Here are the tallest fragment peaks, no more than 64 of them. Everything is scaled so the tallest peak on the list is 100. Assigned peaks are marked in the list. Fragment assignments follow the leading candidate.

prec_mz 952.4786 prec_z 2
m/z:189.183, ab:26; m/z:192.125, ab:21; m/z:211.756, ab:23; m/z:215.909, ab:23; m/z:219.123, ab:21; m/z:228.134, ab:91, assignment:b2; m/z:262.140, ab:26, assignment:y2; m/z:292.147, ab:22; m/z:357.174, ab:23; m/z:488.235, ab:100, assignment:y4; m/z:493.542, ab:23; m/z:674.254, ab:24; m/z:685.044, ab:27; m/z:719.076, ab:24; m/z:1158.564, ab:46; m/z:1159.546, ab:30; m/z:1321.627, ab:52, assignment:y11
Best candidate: LNLELYGELEELPEDK
Match confidence: strong
Formula: C85H134N18O31
Share of listed intensity explained: 45%
Cleavages seen: 4 of 15
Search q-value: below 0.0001
From protein: Coiled-coil domain-containing protein 28A (CCDC28A, Q8IWP9)
Protein's organism: Homo sapiens
Observed mass: 1902.943 Da

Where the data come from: Organism of origin: Homo sapiens. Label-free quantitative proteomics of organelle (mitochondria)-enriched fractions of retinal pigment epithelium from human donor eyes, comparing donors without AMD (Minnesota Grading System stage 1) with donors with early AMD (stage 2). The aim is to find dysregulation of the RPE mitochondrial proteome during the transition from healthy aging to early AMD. Conditions of this sample: material: retinal pigment epithelium, organelle-enriched fraction; clinical group: no AMD (Minnesota Grading System stage 1). Protein cleavage by trypsin. Instrument | Orbitrap Fusion Lumos.